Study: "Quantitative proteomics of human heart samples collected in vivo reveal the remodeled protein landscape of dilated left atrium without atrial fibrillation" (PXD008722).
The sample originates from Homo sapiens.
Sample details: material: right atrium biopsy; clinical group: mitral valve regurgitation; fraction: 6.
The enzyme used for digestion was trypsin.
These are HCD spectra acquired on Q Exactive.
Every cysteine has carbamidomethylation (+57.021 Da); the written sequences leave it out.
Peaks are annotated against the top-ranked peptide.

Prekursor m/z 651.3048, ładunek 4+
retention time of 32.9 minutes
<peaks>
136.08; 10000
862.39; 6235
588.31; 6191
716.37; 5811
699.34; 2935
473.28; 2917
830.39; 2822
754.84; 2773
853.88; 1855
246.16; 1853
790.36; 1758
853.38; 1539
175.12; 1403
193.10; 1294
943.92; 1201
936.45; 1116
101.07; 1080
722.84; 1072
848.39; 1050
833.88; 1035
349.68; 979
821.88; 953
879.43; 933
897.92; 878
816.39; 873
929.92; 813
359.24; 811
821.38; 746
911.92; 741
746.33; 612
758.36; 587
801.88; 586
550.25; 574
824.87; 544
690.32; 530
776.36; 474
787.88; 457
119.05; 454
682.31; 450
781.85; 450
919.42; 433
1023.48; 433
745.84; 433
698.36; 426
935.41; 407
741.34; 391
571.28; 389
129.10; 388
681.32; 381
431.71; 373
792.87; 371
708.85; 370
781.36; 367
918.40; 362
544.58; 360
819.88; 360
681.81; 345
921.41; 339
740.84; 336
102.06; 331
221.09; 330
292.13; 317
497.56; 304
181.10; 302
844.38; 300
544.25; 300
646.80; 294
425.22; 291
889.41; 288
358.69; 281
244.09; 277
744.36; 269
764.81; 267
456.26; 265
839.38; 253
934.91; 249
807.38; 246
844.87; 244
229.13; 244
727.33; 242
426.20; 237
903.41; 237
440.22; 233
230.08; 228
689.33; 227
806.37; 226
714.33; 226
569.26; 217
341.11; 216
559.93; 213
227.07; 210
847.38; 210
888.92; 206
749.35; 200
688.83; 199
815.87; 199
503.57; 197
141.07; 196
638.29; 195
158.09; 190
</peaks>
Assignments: 101.07 a1 | 102.06 immonium E | 136.08 immonium Y | 158.09 y1-NH3 | 175.12 y1 | 193.10 internal-GY-CO | 221.09 internal-GY | 229.13 y2-NH3 | 230.08 internal-DN | 244.09 internal-QD | 246.16 y2 | 292.13 internal-YQ | 349.68 y6-H2O++ | 358.69 y6++ | 359.24 y3 | 431.71 y7-NH3++ | 440.22 y7++ | 456.26 y4-NH3 | 473.28 y4 | 503.57 b12+++ | 571.28 y5-NH3 | 588.31 y5 | 638.29 b10-NH3++ | 646.80 b10++ | 681.32 y18+++ | 681.81 b11-NH3++ | 682.31 y13-H2O++ | 690.32 b11++ | 698.36 y6-H2O | 699.34 y6-NH3 | 716.37 y6 | 745.84 b12-H2O++ | 746.33 b12-NH3++ | 754.84 b12++ | 776.36 y20+++ | 781.36 b13-H2O++ | 781.85 b13-NH3++ | 790.36 b13++ | 824.87 b14-H2O++ | 833.88 b14++ | 853.38 b15-H2O++ | 853.88 b15-NH3++ | 862.39 b15++ | 879.43 y7 | 918.40 b7 | 919.42 y8-NH3 | 934.91 b16-H2O++ | 935.41 b16-NH3++ | 936.45 y8 | 943.92 b16++ | 1023.48 y9
Plausible peptides:
* QM[+15.9949]RELEDRFASEASGYQDNIAR (confidence 99%)
PTMs: oxidation on M2 | Formula: C107H168N34O40S | Monoisotopic mass: 2601.1878 Da | Mass error: +0.9 ppm | Bond coverage: 15 of 21 | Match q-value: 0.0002 | Protein match: Desmin (DES, P17661) | Location: 348-369 | Organism: Homo sapiens | Precursor neutral mass: 2601.190 Da | Residues whose order the peaks leave open: Q1-M2, R3-E4, L5-D7, R8-A10